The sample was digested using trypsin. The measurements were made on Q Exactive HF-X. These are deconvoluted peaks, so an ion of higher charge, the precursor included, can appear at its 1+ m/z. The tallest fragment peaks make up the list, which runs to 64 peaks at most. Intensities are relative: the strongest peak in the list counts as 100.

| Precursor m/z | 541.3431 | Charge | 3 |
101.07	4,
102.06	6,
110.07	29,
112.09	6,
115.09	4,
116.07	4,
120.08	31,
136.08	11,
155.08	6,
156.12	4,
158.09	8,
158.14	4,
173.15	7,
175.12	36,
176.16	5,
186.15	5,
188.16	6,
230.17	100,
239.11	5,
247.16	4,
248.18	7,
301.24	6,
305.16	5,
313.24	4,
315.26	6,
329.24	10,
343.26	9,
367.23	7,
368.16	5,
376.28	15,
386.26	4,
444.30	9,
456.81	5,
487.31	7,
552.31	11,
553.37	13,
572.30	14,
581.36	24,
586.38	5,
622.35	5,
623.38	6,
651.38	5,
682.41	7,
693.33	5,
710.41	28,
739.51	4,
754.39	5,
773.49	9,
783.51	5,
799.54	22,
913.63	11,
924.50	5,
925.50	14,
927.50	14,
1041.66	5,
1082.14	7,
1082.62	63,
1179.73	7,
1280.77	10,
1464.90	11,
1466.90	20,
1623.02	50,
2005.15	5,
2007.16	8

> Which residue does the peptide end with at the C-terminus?
R, that is, arginine.

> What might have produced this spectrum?
[+229.1629]-LTHELPGIK[+229.1629]R, probability 99%

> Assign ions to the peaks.
230.17  cleaved tag
175.12  y1
110.07  imm. H
710.41  b4
581.36  b3
799.54  y5
553.37  a3
444.30  b2
343.26  b1
158.09  y1-17
682.41  a4
102.06  imm. E
315.26  a1
112.09  imm. R-17
456.81  y6^2
368.16  int(THE)
1041.66  y7

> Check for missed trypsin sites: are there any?
The peptide has 1, after K9.

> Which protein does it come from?
Deoxynucleotidyltransferase terminal-interacting protein 1 (DNTTIP1, Q9H147), residues 139 to 148.

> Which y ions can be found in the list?
y1, y5, y6 and y7.

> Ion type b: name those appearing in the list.
b1, b2, b3 and b4.